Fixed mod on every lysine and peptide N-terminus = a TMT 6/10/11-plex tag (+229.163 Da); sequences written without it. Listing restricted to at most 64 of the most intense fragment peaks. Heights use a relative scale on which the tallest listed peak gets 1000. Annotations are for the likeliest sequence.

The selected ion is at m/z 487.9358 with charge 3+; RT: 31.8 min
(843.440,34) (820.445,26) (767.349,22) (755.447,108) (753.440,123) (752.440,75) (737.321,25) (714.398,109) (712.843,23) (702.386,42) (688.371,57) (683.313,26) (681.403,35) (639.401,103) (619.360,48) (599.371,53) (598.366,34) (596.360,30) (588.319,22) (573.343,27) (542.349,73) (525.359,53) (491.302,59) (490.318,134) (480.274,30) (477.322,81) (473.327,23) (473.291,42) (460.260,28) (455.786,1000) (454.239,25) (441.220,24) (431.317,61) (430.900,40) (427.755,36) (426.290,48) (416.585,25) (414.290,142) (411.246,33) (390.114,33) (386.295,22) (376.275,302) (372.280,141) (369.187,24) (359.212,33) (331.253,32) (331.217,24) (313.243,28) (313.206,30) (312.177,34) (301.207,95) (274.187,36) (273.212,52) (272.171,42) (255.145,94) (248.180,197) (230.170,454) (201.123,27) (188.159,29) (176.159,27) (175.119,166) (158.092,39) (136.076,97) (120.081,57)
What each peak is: 230.170 (cleaved tag), 376.275 (y1), 414.290 (b2), 490.318 (y2), 714.398 (b5), 301.207 (b1), 542.349 (b3), 599.371 (b4), 273.212 (a1), 619.360 (y3), 473.291 (y2-NH3), 843.440 (b6), 386.295 (a2)
Leading candidate: ALQGDEENK
Confidence: 0.99
Modifications: only the fixed ones; Share of listed intensity explained: 31%; Protein: E3 SUMO-protein ligase RanBP2 (Nup358, A0A0B4K7J2); Species: Drosophila melanogaster; Residues the ladder does not order: none

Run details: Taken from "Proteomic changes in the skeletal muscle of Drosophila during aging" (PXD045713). In terms of species, the sample is from Drosophila melanogaster. Sample conditions: run type: fraction series; strain: w1118; material: thorax (skeletal muscle), male; mixed conditions: age 1 week and 8 weeks; fraction: 2. Digestion enzyme: trypsin. Which instrument and fragmentation? Orbitrap Fusion and HCD.